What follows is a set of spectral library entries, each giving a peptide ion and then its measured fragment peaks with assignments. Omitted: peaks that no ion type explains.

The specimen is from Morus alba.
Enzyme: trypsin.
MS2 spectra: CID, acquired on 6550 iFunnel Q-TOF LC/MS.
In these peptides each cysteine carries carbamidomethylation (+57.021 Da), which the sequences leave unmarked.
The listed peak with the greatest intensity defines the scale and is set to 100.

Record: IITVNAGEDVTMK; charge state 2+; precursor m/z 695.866
#1 (199.179 100) a2
#2 (227.174 96) b2
#3 (1164.553 54) y11
#4 (86.095 53) L/I immonium
#5 (964.438 39) y9
#6 (687.352 35) precursor-NH3^2
#7 (779.356 33) y7
#8 (328.222 29) b3
#9 (409.279 19) b4-H2O
#10 (1063.515 16) y10
#11 (315.166 16) int. TVN
#12 (594.357 16) b6-H2O
#13 (686.850 15) precursor-H2O^2
#14 (310.208 15) b3-H2O
#15 (72.080 14) V immonium
#16 (582.779 13) y11^2
#17 (379.200 10) y3
#18 (386.201 10) int. TVNA
#19 (574.267 9) y11-NH3^2
#20 (1147.527 8) y11-NH3
#21 (612.369 7) b6
#22 (593.293 7) y5
#23 (595.346 7) b6-NH3
#24 (147.110 6) y1
#25 (532.255 6) y10^2
Reliability: very strong

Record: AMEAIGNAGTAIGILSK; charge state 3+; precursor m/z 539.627
#1 (86.096 100) L/I immonium
#2 (175.090 59) a2
#3 (203.083 56) b2
#4 (699.397 49) y15-NH3^2
#5 (701.447 49) y7
#6 (630.416 37) y6
#7 (599.355 37) y13-NH3^2
#8 (687.315 32) b7
#9 (533.619 30) precursor-H2O^3
#10 (517.336 29) y5
#11 (332.124 26) b3
#12 (201.085 25) int. EA
#13 (634.872 25) y14-NH3^2
#14 (516.251 23) b5
#15 (403.162 21) b4
#16 (670.279 20) b7-NH3
#17 (261.091 20) int. ME
#18 (598.852 20) y13-H2O^2
#19 (460.310 14) y4
#20 (859.507 13) y9
#21 (698.899 12) y15-H2O^2
#22 (183.074 11) int. EA-H2O
Reliability: very strong

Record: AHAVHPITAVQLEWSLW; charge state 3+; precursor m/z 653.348
#1 (86.095 100) L/I immonium
#2 (70.065 57) P immonium
#3 (318.179 57) y2
#4 (684.373 55) b13^2
#5 (159.091 39) W immonium
#6 (811.925 34) b15-H2O^2
#7 (563.813 28) b11^2+i
#8 (363.702 27) b7^2
#9 (205.096 25) y1
#10 (868.482 23) b16-H2O^2
#11 (563.312 21) b11^2
#12 (516.264 19) b5
#13 (499.282 17) b10^2
#14 (280.143 15) b3
#15 (777.410 12) b14^2
#16 (405.220 11) y3
#17 (619.846 11) b12^2
Reliability: very strong